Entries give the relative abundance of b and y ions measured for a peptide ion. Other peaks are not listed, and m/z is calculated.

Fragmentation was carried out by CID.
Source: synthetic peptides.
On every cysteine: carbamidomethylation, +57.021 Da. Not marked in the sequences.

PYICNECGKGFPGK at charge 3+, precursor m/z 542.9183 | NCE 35
- 204.134	1 y2
- 253.142	1 y5(2+)
- 261.123	16 b2
- 301.187	8 y3
- 345.700	1 y7(2+)
- 374.207	4 b3
- 425.716	10 y8(2+)
- 448.255	2 y4
- 490.237	3 y9(2+)
- 505.277	12 y5
- 534.238	20 b4
- 561.739	1 b9(2+)
- 590.250	2 b10(2+)
- 627.274	35 y11(2+)
- 633.372	2 y6
- 648.281	2 b5
- 663.784	2 b11(2+)
- 683.816	100 y12(2+)
- 690.393	6 y7
- 740.821	4 b13(2+)
- 765.347	37 y13(2+)
- 777.324	3 b6
- 850.424	3 y8
- 937.354	1 b7
- 979.467	1 y9
- 994.376	1 b8
- 1093.510	1 y10
- 1122.471	1 b9
- 1179.492	1 b10
- 1253.540	1 y11
- 1326.561	1 b11

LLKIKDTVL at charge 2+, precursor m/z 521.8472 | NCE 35
- 227.175	28 b2
- 231.170	5 y2
- 288.174	1 y5(2+)
- 332.218	5 y3
- 344.716	1 y6(2+)
- 355.270	9 b3
- 356.242	2 b6(2+)
- 406.766	2 b7(2+)
- 408.763	100 y7(2+)
- 447.245	34 y4
- 456.300	91 b8(2+)
- 465.305	40 y8(2+)
- 468.354	27 b4
- 575.340	25 y5
- 596.449	8 b5
- 688.424	56 y6
- 711.476	17 b6
- 812.524	7 b7
- 816.519	67 y7
- 911.592	21 b8
- 929.603	4 y8

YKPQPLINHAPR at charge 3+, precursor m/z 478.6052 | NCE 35
- 136.589	1 y2(2+)
- 172.108	1 y3(2+)
- 175.119	1 y1
- 195.113	1 b3(2+)
- 240.638	5 y4(2+)
- 259.142	1 b4(2+)
- 272.172	9 y2
- 292.166	100 b2
- 297.659	6 y5(2+)
- 307.668	1 b5(2+)
- 343.209	16 y3
- 354.201	3 y6(2+)
- 364.211	4 b6(2+)
- 389.218	1 b3
- 410.743	1 y7(2+)
- 420.753	4 b7(2+)
- 480.268	1 y4
- 517.277	2 b4
- 581.822	7 b10(2+)
- 594.311	17 y5
- 614.330	1 b5
- 630.348	1 b11(2+)
- 635.873	3 y11(2+)
- 707.395	8 y6
- 727.414	3 b6
- 820.479	1 y7
- 840.498	3 b7
- 917.532	82 y8
- 954.541	2 b8
- 1045.590	1 y9

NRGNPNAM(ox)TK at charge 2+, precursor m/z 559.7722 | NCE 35
- 248.160	32 y2
- 270.138	4 b5(2+)
- 271.151	18 b2
- 327.159	7 b6(2+)
- 328.173	11 b3
- 339.168	4 y6(2+)
- 362.678	20 b7(2+)
- 395.196	22 y3
- 396.189	12 y7(2+)
- 436.196	18 b8(2+)
- 442.216	76 b4
- 466.233	22 y4
- 486.719	30 b9(2+)
- 502.751	100 y9(2+)
- 539.268	57 b5
- 580.276	2 y5
- 653.311	34 b6
- 677.329	57 y6
- 724.349	50 b7
- 791.372	12 y7
- 848.393	36 y8
- 871.384	58 b8
- 972.432	67 b9
- 1004.494	2 y9

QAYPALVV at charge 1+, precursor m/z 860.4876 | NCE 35
- 330.239	1 y3
- 363.166	3 b3
- 401.276	1 y4
- 460.219	1 b4
- 498.329	54 y5
- 531.256	4 b5
- 644.340	42 b6
- 661.392	21 y6
- 732.429	1 y7
- 743.409	100 b7

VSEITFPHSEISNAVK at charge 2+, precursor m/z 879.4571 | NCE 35
- 246.181	1 y2
- 316.150	2 b3
- 317.218	1 y3
- 424.230	1 y8(2+)
- 429.234	3 b4
- 431.261	1 y4
- 456.235	1 b8(2+)
- 492.759	2 y9(2+)
- 518.293	3 y5
- 530.282	2 b5
- 541.285	5 y10(2+)
- 564.272	2 b10(2+)
- 614.820	3 y11(2+)
- 631.377	4 y6
- 664.330	1 b12(2+)
- 665.344	6 y12(2+)
- 677.350	5 b6
- 721.352	1 b13(2+)
- 721.886	10 y13(2+)
- 756.870	3 b14(2+)
- 760.420	3 y7
- 774.403	1 b7
- 786.407	5 y14(2+)
- 806.404	1 b15(2+)
- 829.923	4 y15(2+)
- 847.452	8 y8
- 911.462	2 b8
- 984.511	5 y9
- 998.494	1 b9
- 1081.564	100 y10
- 1127.537	2 b10
- 1228.632	19 y11
- 1240.621	3 b11
- 1327.653	1 b12
- 1329.680	16 y12
- 1441.696	1 b13
- 1442.764	1 y13
- 1512.733	3 b14
- 1571.806	1 y14
- 1611.801	4 b15
- 1658.838	1 y15

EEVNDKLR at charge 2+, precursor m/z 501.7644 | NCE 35
- 175.119	27 y1
- 259.092	24 b2
- 266.166	5 y4(2+)
- 288.203	15 y2
- 323.188	16 y5(2+)
- 358.161	6 b3
- 358.167	6 b6(2+)
- 372.722	100 y6(2+)
- 416.298	62 y3
- 437.243	41 y7(2+)
- 472.204	10 b4
- 531.325	34 y4
- 587.231	18 b5
- 645.368	46 y5
- 715.326	3 b6
- 744.436	44 y6
- 828.410	12 b7
- 873.479	2 y7

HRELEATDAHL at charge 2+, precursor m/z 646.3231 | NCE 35
- 269.161	12 y2
- 278.640	1 y5(2+)
- 294.167	3 b2
- 314.158	2 y6(2+)
- 333.172	1 b5(2+)
- 340.198	19 y3
- 378.680	1 y7(2+)
- 419.214	1 b7(2+)
- 423.210	3 b3
- 435.222	1 y8(2+)
- 455.225	5 y4
- 476.728	8 b8(2+)
- 512.246	13 b9(2+)
- 536.294	6 b4
- 556.273	8 y5
- 577.794	5 y10(2+)
- 580.776	100 b10(2+)
- 627.310	29 y6
- 665.337	13 b5
- 736.374	7 b6
- 756.352	4 y7
- 837.421	5 b7
- 869.436	2 y8
- 952.448	61 b8
- 998.479	5 y9
- 1023.485	57 b9
- 1154.580	1 y10
- 1160.544	1 b10

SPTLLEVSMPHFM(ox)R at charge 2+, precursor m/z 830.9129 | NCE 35
- 286.140	1 b3
- 322.154	1 y2
- 399.224	4 b4
- 461.207	1 y7(2+)
- 469.223	4 y3
- 510.741	2 y8(2+)
- 512.308	8 b5
- 575.263	1 y9(2+)
- 596.805	1 b11(2+)
- 606.282	5 y4
- 631.805	3 y10(2+)
- 641.350	20 b6
- 688.347	5 y11(2+)
- 703.334	100 y5
- 740.419	22 b7
- 743.857	2 b13(2+)
- 787.397	4 y13(2+)
- 827.451	1 b8
- 834.375	1 y6
- 921.407	58 y7
- 958.491	10 b9
- 1020.475	33 y8
- 1055.544	1 b10
- 1149.518	34 y9
- 1192.603	8 b11
- 1262.602	15 y10
- 1339.672	7 b12
- 1375.686	2 y11
- 1476.734	1 y12
- 1486.707	4 b13

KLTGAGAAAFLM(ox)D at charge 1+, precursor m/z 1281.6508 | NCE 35
- 394.164	1 y3
- 400.255	1 b4
- 471.293	4 b5
- 528.314	3 b6
- 541.233	1 y4
- 599.351	10 b7
- 612.270	2 y5
- 670.388	13 b8
- 683.307	3 y6
- 741.425	32 b9
- 754.344	1 y7
- 811.365	7 y8
- 882.403	5 y9
- 888.494	60 b10
- 939.424	11 y10
- 1001.578	100 b11
- 1040.472	10 y11
- 1148.613	49 b12
- 1153.556	11 y12